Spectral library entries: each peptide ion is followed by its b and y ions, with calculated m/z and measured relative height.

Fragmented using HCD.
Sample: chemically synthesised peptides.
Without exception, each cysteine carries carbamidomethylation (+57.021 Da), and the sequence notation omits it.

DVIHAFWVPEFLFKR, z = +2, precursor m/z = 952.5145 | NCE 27
m/z 175.119 (14) = y1
m/z 215.103 (6) = b2
m/z 303.214 (3) = y2
m/z 328.187 (3) = b3
m/z 450.282 (4) = y3
m/z 465.246 (59) = b4
m/z 536.283 (75) = b5
m/z 563.366 (2) = y4
m/z 683.351 (46) = b6
m/z 684.877 (2) = y10^2
m/z 710.435 (6) = y5
m/z 720.395 (2) = y11^2
m/z 788.925 (85) = y12^2
m/z 845.467 (20) = y13^2
m/z 869.430 (28) = b7
m/z 895.001 (11) = y14^2
m/z 936.530 (100) = y7
m/z 968.499 (44) = b8
m/z 1035.599 (39) = y8
m/z 1194.594 (2) = b10
m/z 1221.678 (54) = y9
m/z 1368.746 (61) = y10
m/z 1439.783 (42) = y11
m/z 1576.842 (7) = y12
m/z 1729.910 (2) = b14

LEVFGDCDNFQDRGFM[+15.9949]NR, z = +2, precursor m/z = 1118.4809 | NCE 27
m/z 175.119 (14) = y1
m/z 243.134 (9) = b2
m/z 289.162 (6) = y2
m/z 342.202 (9) = b3
m/z 640.287 (9) = y5
m/z 650.796 (86) = y10^2
m/z 788.325 (100) = y12^2
m/z 796.388 (30) = y6
m/z 874.349 (7) = y14^2
m/z 936.377 (20) = b8
m/z 947.883 (6) = y15^2
m/z 997.418 (36) = y16^2
m/z 1300.585 (14) = y10
m/z 1440.574 (17) = b12

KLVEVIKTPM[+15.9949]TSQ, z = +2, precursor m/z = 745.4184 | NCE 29
m/z 147.076 (51) = y1
m/z 234.108 (26) = y2
m/z 242.186 (39) = b2
m/z 335.156 (9) = y3
m/z 341.255 (49) = b3
m/z 470.297 (27) = b4
m/z 569.366 (60) = b5
m/z 578.344 (7) = b10^2
m/z 579.244 (100) = y5
m/z 628.868 (9) = b11^2
m/z 672.384 (31) = b12^2
m/z 680.292 (41) = y6
m/z 682.450 (49) = b6
m/z 808.387 (54) = y7
m/z 810.545 (21) = b7
m/z 911.592 (37) = b8
m/z 921.471 (54) = y8
m/z 1020.539 (36) = y9
m/z 1149.582 (40) = y10
m/z 1155.681 (6) = b10
m/z 1248.650 (43) = y11
m/z 1343.760 (3) = b12
m/z 1361.734 (11) = y12

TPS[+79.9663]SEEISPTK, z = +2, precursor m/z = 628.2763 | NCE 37
m/z 147.113 (41) = y1
m/z 199.108 (43) = b2
m/z 248.160 (23) = y2
m/z 345.213 (100) = y3
m/z 432.245 (70) = y4
m/z 545.329 (19) = y5
m/z 577.753 (15) = y10^2
m/z 674.372 (27) = y6
m/z 711.223 (10) = b6
m/z 803.415 (17) = y7
m/z 890.447 (24) = y8
m/z 1057.445 (6) = y9

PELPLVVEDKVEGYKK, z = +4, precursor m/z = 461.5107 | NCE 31
m/z 147.113 (26) = y1
m/z 227.103 (31) = b2
m/z 248.150 (2) = y4^2
m/z 275.208 (12) = y2
m/z 340.187 (69) = b3
m/z 398.884 (9) = y10^3
m/z 426.253 (12) = y7^2
m/z 437.239 (39) = b4
m/z 483.766 (29) = y8^2
m/z 495.293 (14) = y4
m/z 501.952 (2) = y13^3
m/z 548.288 (53) = y9^2
m/z 550.324 (68) = b5
m/z 582.661 (2) = y15^3
m/z 597.822 (100) = y10^2
m/z 624.335 (17) = y5
m/z 647.356 (14) = y11^2
m/z 649.392 (23) = b6
m/z 703.382 (3) = b13^2
m/z 703.898 (2) = y12^2
m/z 723.404 (15) = y6
m/z 851.499 (5) = y7
m/z 966.525 (8) = y8
m/z 1095.568 (4) = y9

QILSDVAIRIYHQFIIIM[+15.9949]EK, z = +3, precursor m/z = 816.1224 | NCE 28
m/z 147.113 (11) = y1
m/z 242.150 (52) = b2
m/z 355.234 (11) = b3
m/z 423.191 (11) = y3
m/z 442.266 (7) = b4
m/z 536.275 (11) = y4
m/z 587.818 (11) = y9^2
m/z 649.359 (11) = y5
m/z 705.399 (7) = b12^2
m/z 762.443 (7) = y6
m/z 769.428 (11) = b13^2
m/z 803.942 (4) = y12^2
m/z 860.484 (7) = y13^2
m/z 896.003 (22) = y14^2
m/z 909.511 (15) = y7
m/z 945.537 (19) = y15^2
m/z 1003.051 (19) = y16^2
m/z 1037.570 (15) = y8
m/z 1046.567 (52) = y17^2
m/z 1103.109 (100) = y18^2
m/z 1159.651 (11) = y19^2

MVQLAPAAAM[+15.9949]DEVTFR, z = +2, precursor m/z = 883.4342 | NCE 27
m/z 175.119 (2) = y1
m/z 231.116 (6) = b2
m/z 359.175 (42) = b3
m/z 423.235 (4) = y3
m/z 472.259 (20) = b4
m/z 522.303 (2) = y4
m/z 543.296 (17) = b5
m/z 612.290 (16) = y11^2
m/z 647.808 (4) = y12^2
m/z 651.346 (4) = y5
m/z 766.373 (2) = y6
m/z 913.408 (2) = y7
m/z 984.445 (6) = y8
m/z 1055.483 (4) = y9
m/z 1126.520 (3) = y10
m/z 1223.573 (100) = y11
m/z 1294.610 (16) = y12
m/z 1407.694 (7) = y13

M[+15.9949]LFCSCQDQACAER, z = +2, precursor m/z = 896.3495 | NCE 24
m/z 175.119 (24) = y1
m/z 261.127 (80) = b2
m/z 304.162 (20) = y2
m/z 375.199 (34) = y3
m/z 408.195 (83) = b3
m/z 535.229 (51) = y4
m/z 568.226 (18) = b4
m/z 569.224 (6) = y9^2
m/z 606.266 (43) = y5
m/z 612.740 (1) = y10^2
m/z 655.258 (7) = b5
m/z 692.756 (17) = y11^2
m/z 734.325 (34) = y6
m/z 766.290 (81) = y12^2
m/z 815.288 (6) = b6
m/z 822.832 (5) = y13^2
m/z 849.352 (41) = y7
m/z 943.347 (8) = b7
m/z 977.411 (34) = y8
m/z 1058.374 (11) = b8
m/z 1137.441 (46) = y9
m/z 1186.433 (9) = b9
m/z 1224.473 (83) = y10
m/z 1257.470 (12) = b10
m/z 1384.504 (100) = y11
m/z 1417.500 (7) = b11
m/z 1488.537 (4) = b12
m/z 1531.572 (61) = y12
m/z 1617.580 (7) = b13
m/z 1644.656 (3) = y13

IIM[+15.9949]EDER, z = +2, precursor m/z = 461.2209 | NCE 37
m/z 175.119 (23) = y1
m/z 227.175 (12) = b2
m/z 304.162 (100) = y2
m/z 348.137 (2) = y5^2
m/z 374.211 (2) = b3
m/z 404.679 (2) = y6^2
m/z 419.188 (14) = y3
m/z 548.231 (27) = y4
m/z 695.266 (49) = y5
m/z 808.351 (11) = y6